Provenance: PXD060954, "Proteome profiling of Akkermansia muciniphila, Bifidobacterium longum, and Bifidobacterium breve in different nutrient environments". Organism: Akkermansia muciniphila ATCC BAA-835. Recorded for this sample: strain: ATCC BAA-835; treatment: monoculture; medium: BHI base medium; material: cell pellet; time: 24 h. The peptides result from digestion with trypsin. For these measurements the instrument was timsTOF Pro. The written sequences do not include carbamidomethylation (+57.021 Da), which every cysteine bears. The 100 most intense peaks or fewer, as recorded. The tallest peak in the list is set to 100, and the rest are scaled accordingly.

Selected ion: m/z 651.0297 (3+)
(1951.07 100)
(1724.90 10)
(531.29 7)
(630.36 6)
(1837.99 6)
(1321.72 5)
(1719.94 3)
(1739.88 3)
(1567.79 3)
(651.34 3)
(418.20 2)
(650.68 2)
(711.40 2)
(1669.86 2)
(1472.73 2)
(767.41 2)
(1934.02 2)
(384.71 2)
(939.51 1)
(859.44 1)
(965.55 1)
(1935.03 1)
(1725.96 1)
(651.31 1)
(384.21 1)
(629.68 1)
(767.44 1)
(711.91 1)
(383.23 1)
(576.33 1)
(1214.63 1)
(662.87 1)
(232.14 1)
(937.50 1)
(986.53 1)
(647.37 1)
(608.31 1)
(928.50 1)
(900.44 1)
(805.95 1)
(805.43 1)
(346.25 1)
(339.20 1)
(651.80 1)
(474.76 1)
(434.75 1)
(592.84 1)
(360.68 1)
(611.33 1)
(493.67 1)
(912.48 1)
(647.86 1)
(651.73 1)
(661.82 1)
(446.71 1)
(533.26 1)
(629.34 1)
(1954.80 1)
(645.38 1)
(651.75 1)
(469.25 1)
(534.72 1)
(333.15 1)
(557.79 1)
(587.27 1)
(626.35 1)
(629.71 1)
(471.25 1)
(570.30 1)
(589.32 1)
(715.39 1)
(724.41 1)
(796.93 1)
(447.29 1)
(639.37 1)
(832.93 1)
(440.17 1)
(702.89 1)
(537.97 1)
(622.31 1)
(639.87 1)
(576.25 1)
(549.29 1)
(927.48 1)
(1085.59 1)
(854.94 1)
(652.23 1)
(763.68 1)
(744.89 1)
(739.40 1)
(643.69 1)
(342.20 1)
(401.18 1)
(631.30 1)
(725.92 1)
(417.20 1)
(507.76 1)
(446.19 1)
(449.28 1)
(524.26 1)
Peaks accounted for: 342.20 [b3]; 384.21 [y7^2+]; 401.18 [y4-17]; 418.20 [y4]; 449.28 [int VHVL]; 474.76 [y9-17^2+]; 531.29 [y5]; 589.32 [y11^2+]; 592.84 [b10^2+]; 630.36 [y6]; 715.39 [y13-17^2+]; 767.41 [y7]; 767.44 [b13^2+]; 796.93 [y14-17^2+]; 965.55 [y9]; 986.53 [b8]; 1085.59 [b9]; 1321.72 [b11]; 1719.94 [b15]; 1724.90 [y15]; 1837.99 [y16]; 1951.07 [p]
Potential peptides:
1. LLDYIRPDVVHVLADGR: 99%
Modified residues: none | Elemental formula: C88H143N25O25 | Calculated monoisotopic mass: 1950.0687 Da | Cleavages seen: 11 of 16 | Organism: Akkermansia muciniphila | Observed mass: 1950.067 Da | Residues the ladder does not order: Y4-R6, P7-D8, A14-D15, G16-R17
Further peaks fit a co-eluting peptide: PIATPEQYITM(+15.99)LETAKK, 3+, precursor 650.68. Ions: 383.23 [b4]; 447.29 [y4]; 576.33 [y5]; 900.44 [b8]; 937.50 [y8]; 1567.79 [y13]; 1739.88 [y15]